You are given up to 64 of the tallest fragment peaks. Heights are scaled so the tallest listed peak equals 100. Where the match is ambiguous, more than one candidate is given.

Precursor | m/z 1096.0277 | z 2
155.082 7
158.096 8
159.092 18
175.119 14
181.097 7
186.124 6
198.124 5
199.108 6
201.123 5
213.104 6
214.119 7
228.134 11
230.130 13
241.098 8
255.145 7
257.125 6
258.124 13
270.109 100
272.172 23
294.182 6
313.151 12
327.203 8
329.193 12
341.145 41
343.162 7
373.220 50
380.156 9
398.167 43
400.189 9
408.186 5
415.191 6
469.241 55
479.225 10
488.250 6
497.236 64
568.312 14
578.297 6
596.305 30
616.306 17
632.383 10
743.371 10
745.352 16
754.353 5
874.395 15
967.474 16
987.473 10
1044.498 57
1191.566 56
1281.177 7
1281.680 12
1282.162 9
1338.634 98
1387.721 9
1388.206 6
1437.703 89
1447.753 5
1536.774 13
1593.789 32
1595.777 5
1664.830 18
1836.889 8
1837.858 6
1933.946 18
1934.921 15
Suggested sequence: WAPGDAGVVFFGLEEQDTPR 0.99
Calculated mass: 2190.0382 Da | Precursor mass error: +1.2 ppm | Explained intensity: 74% | Protein: acylaminoacyl-peptidase (dpf-5, Q9TYX1) | Residues: 250-269 | Organism: Caenorhabditis elegans | Precursor neutral mass: 2190.041 Da | Stretches of unproven order: W1-A2, G4-D5
Assigned peaks: {"internal PG": 155.082, "imm W": 159.092, "y1": 175.119, "internal TP-H2O": 181.097, "internal TP": 199.108, "internal AGV": 228.134, "a2": 230.130, "y2-NH3": 255.145, "b2": 258.124, "internal PGD": 270.109, "y2": 272.172, "internal AGVV": 327.203, "internal APGD": 341.145, "internal DAGV": 343.162, "y3": 373.220, "internal PGDAG": 398.167, "y4": 488.250, "internal PGDAGV": 497.236, "y5": 616.306, "y6": 745.352, "b8": 754.353, "y7": 874.395, "y18^2+": 967.474, "y8": 987.473, "y9": 1044.498, "y10": 1191.566, "y11": 1338.634, "y12": 1437.703, "y13": 1536.774, "y14": 1593.789, "y15": 1664.830, "y17": 1836.889, "y18": 1933.946}

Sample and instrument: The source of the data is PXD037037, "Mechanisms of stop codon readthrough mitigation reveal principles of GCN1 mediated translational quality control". Species listed for the study: Caenorhabditis elegans and Homo sapiens. Digest: trypsin. The fragmentation method was HCD, and the measurements were made on Q Exactive HF.